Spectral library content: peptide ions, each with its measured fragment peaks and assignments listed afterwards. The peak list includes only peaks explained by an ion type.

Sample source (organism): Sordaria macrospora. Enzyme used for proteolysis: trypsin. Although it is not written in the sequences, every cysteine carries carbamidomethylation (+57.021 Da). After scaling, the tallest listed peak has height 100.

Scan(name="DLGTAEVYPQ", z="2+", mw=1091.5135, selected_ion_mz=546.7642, ms2={84.045: (2, "Imm-E-18"), 86.097: (13, "Imm-L/I"), 101.071: (2, "Imm-Q"), 102.055: (2, "Imm-E"), 130.049: (3, "y1-17"), 136.075: (8, "Imm-Y"), 147.076: (19, "y1"), 159.076: (2, "int GT"), 201.087: (3, "int AE"), 201.123: (41, "a2"), 226.118: (2, "y2-18"), 227.102: (7, "y2-17"), 229.118: (13, "b2"), 244.129: (100, "y2"), 261.123: (2, "int YP"), 286.139: (4, "b3"), 300.156: (3, "int AEV"), 359.155: (2, "int GTAE"), 369.178: (3, "b4-18"), 387.187: (2, "b4"), 407.193: (10, "y3"), 440.213: (7, "b5-18"), 458.225: (4, "b5"), 569.257: (5, "b6-18"), 587.270: (4, "b6"), 668.321: (5, "b7-18"), 686.336: (1, "b7")})
Posterior probability: 99%

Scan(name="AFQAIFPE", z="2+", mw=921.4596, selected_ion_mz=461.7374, ms2={70.066: (45, "Imm-P"), 84.045: (3, "Imm-E-18"), 86.097: (9, "Imm-L/I"), 101.071: (13, "Imm-Q"), 120.081: (39, "Imm-F"), 148.060: (5, "y1"), 185.128: (2, "int AI"), 191.118: (28, "a2"), 200.103: (6, "int QA"), 219.113: (10, "b2"), 227.102: (5, "y2-18"), 245.113: (100, "y2"), 276.134: (7, "int FQ"), 313.186: (11, "int QAI"), 332.196: (3, "int AIF"), 347.171: (22, "b3"), 390.212: (2, "a4"), 392.181: (14, "y3"), 401.181: (3, "b4-17"), 418.207: (27, "b4"), 503.297: (2, "a5"), 514.266: (2, "b5-17"), 531.292: (5, "b5")})
Posterior probability: 99%